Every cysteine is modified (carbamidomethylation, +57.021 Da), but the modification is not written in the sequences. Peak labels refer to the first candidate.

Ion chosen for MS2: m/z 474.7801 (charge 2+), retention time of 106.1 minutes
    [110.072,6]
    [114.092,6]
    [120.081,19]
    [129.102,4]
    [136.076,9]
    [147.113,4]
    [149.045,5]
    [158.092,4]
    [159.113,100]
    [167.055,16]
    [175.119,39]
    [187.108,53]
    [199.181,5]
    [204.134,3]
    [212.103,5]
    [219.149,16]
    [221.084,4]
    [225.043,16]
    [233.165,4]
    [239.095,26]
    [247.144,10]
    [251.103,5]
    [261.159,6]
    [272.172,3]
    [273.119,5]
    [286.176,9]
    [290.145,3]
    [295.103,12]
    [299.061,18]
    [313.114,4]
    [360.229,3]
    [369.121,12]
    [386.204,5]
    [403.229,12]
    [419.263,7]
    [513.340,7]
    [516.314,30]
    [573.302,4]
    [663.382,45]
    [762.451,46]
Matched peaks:
- 175.119: y1
- 290.145: y2
- 403.229: y3
- 516.314: y4
- 663.382: y5
- 762.451: y6
- 187.108: b2
- 286.176: b3
- 158.092: y1-NH3
- 273.119: y2-NH3
- 386.204: y3-NH3
- 159.113: a2
- 219.149: internal-VF-CO
- 233.165: internal-FL-CO
- 247.144: internal-VF
- 261.159: internal-FL
- 360.229: internal-VFL
- 120.081: F immonium
Assignment: SVVFLLDR
Match probability: 99%
Chemical formula: C44H73N11O12
Monoisotopic mass: 947.5440 Da
Precursor mass error: +1.7 ppm
Explained intensity: 69%
Bonds covered: 6 of 7
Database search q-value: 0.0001
Residues the ladder does not order: S1-V2

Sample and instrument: The sample material stems from Chlamydomonas reinhardtii. Experimental condition: strain: 21gr (CC-1690, mt+); genotype: wild type; material: cilia. Cleaved with trypsin. The spectra come from Q Exactive HF, and fragmentation was by HCD.